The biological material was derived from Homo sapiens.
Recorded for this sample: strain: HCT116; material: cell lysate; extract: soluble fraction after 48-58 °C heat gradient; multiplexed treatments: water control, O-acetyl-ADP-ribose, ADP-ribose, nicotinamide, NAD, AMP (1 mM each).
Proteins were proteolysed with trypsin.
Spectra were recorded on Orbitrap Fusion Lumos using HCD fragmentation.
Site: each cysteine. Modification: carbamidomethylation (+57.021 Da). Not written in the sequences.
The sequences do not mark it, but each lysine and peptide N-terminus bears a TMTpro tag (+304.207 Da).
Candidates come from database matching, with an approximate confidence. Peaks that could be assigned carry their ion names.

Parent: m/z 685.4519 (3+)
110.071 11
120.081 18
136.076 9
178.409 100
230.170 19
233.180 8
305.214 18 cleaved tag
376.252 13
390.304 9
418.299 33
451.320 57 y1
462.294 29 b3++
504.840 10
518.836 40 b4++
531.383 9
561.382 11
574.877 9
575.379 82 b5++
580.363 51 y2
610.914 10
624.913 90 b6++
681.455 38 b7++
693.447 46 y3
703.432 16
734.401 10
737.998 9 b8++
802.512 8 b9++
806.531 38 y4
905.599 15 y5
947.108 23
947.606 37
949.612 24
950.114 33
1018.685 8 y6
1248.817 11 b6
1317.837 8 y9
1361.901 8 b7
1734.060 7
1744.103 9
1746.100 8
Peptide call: KGEILVIIEK 0.90
Formula: C77[13C]21H171N15[15N]6O24 | Precursor mass error: +0.3 ppm | Intensity explained: 56% | Cleavages seen: 8 of 9